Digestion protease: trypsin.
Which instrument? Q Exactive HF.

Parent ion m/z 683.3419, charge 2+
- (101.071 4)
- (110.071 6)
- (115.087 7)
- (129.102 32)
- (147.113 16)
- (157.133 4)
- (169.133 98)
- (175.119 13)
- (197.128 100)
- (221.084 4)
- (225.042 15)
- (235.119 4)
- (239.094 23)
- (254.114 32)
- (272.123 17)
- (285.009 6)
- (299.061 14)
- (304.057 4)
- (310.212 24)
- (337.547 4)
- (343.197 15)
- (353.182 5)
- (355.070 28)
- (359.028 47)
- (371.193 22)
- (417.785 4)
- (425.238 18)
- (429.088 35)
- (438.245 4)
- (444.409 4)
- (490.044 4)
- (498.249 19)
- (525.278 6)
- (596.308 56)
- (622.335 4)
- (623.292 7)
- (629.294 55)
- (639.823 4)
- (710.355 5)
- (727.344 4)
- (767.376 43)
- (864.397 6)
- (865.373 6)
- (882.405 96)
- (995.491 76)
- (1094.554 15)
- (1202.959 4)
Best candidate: SSPVLN[Deamidated]GGQSGPHK
Confidence in the match: 0.99
Mods: deamidation on N6
Chemical formula: C57H92N18O21
Monoisotopic mass: 1364.6684 Da
Backbone bonds with an ion: 10 of 13
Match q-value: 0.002
Observed mass: 1364.669 Da
Ion assignments: 147.113: y1; 438.245: y4; 525.278: y5; 710.355: y7; 767.376: y8; 882.405: y9; 995.491: y10; 498.249: y10++; 1094.554: y11; 596.308: y12++; 639.823: y13++; 272.123: b3; 371.193: b4; 129.102: y1-H2O; 864.397: y9-H2O; 865.373: y9-NH3; 254.114: b3-H2O; 353.182: b4-H2O; 343.197: a4; 169.133: int PV-CO; 197.128: int PV; 235.119: int PH; 310.212: int PVL; 425.238: int PVLN[Deamidated]; 101.071: immonium Q; 110.071: immonium H